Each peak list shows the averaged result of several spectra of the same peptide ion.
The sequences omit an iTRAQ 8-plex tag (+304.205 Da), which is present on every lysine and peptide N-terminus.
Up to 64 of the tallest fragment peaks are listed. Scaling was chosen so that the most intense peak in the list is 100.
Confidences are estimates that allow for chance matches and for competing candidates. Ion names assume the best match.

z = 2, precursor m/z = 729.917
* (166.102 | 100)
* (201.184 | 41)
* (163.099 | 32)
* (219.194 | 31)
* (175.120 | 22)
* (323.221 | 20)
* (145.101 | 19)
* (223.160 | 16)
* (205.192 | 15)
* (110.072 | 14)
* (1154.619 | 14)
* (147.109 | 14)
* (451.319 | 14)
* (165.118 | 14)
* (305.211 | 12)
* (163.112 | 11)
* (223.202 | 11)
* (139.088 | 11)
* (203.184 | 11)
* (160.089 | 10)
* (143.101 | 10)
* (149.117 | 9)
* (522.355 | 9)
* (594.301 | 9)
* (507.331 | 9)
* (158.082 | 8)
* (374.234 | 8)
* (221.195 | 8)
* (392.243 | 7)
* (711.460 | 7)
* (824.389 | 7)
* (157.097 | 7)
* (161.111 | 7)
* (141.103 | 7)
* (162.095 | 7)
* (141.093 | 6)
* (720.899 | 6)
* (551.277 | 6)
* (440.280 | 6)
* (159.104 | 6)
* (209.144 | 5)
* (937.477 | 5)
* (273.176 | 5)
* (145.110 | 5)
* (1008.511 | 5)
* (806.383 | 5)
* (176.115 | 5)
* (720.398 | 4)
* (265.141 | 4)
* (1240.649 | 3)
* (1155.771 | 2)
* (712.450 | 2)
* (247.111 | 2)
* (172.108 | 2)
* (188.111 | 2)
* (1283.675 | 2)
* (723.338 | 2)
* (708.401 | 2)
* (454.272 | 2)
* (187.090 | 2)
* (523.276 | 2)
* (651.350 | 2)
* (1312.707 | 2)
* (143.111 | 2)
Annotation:
y1 +K: 451.319
y2 +A: 522.355
b1 +S: 392.243
b3 +SD: 594.301
b4 +E: 723.338
b5 +T: 824.389
b6 +I: 937.477
b7 +A: 1008.511
b5-18: 806.383
prec-18^2+: 720.899
intact tag: 305.211
Top candidate: SSDETIAK
ID confidence: highly likely, 90%
Elemental formula: C48[13C]14H107N15[15N]2O22
Calculated monoisotopic mass: 1457.8187 Da
Bond coverage: 6 of 7
Source protein: Fatty acid oxidation complex subunit alpha (fadB, P21177)
Residues: 469-476
Residues the ladder does not order: S2-D3

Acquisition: Material from Escherichia coli was analysed. Precursors were fragmented using HCD.